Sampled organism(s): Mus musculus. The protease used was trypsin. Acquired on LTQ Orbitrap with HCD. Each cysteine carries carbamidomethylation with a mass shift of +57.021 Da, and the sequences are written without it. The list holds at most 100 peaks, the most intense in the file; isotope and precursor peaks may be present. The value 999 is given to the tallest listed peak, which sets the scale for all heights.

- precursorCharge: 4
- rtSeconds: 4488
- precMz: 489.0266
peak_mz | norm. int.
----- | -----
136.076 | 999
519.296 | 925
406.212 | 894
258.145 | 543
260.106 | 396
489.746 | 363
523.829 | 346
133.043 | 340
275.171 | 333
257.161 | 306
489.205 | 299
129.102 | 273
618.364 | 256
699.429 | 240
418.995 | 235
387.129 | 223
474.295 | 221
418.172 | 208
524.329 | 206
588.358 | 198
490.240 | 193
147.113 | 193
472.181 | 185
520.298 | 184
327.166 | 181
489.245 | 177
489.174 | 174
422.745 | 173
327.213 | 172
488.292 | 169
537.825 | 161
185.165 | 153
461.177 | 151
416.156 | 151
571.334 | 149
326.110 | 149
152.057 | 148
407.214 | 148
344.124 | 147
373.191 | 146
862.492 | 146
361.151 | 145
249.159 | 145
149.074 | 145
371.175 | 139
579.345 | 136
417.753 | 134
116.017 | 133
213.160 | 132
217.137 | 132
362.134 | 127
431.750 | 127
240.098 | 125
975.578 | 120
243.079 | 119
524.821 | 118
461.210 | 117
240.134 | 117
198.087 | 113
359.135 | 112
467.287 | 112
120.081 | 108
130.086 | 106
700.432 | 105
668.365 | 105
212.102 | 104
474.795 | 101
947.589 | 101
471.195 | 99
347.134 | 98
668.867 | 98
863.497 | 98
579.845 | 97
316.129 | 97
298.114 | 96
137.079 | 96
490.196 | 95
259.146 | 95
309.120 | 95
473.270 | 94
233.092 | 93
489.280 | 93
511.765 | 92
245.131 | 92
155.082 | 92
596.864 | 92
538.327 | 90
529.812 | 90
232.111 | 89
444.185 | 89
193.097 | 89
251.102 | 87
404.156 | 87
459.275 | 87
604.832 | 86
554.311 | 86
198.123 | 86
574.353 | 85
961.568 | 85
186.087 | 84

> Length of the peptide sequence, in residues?
A total of 16 residues.

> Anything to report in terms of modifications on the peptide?
Modifications to report: none.

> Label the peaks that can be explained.
120.081 → F immonium
129.102 → y1-H2O
130.086 → y1-NH3
133.043 → C(cam) immonium
136.076 → Y immonium
137.079 → Y immonium 13C
147.113 → y1
257.161 → y2-H2O
258.145 → y2-NH3
259.146 → y2-NH3 13C
275.171 → y2
327.213 → b3
361.151 → int(VTC)
373.191 → int(CVI)
406.212 → y3
407.214 → y3 13C
422.745 → b7-H2O(2+)
431.750 → b7(2+)
519.296 → y4
520.298 → y4 13C
537.825 → b9(2+)
538.327 → b9(2+) 13C
554.311 → b5-NH3
571.334 → b5
579.345 → b10-H2O(2+)
579.845 → b10-H2O(2+) 13C
618.364 → y5
668.365 → b11(2+)
668.867 → b11(2+) 13C
699.429 → b6
700.432 → b6 13C
862.492 → b7
863.497 → b7 13C
975.578 → b8

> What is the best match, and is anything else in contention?
* LGRPFKYIVTCVIMQK 99%

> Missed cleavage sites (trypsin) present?
Yes, 1; the enzyme did not cut after K6.

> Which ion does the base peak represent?
It is Y immonium at m/z 136.076: the immonium ion of tyrosine.

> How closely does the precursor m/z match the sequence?
Using the theoretical m/z of 489.0258, one obtains an error of +1.7 ppm.

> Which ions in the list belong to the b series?
b3, b5, b6, b7, b8, b9 and b11.